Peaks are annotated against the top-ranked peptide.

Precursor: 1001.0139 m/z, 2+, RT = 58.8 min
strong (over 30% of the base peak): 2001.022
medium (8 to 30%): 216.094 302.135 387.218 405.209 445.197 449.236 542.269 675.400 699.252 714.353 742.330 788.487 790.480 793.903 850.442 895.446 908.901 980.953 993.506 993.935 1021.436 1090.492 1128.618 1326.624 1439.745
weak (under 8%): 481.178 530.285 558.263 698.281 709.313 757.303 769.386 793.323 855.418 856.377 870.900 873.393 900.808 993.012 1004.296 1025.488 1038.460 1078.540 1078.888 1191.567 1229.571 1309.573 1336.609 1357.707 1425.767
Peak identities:
* 449.236 = y(4)
* 675.400 = y(6) +LI
* 788.487 = y(7) +I
* 1128.618 = y(10) +PDQ
* 793.903 = y(14)(2+)
* 850.442 = y(15)(2+) +L
* 302.135 = b(3) +VSD
* 873.393 = b(8)
* 1326.624 = b(12)
* 1439.745 = y(13)-18
* 742.330 = b(7)-17
* 856.377 = b(8)-17
* 1309.573 = b(12)-17
* 2001.022 = parent
Top candidate: VSDLETNNPDQILITNSK 90%
PTMs: none; Share of listed intensity explained: 45%; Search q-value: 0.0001; Source protein: Trimeric autotransporter adhesin (Fjoh_2050, A5FI90); Taxon: Flavobacterium johnsoniae; Precursor neutral mass: 2000.013 Da; Order taken from the database: V1-D3, E5-N8, P9-Q11, T15-K18

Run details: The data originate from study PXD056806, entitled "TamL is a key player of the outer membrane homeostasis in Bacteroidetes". Material from Flavobacterium johnsoniae was analysed. Experimental condition: medium: CYE medium. Protease: trypsin. Recorded on timsTOF Pro.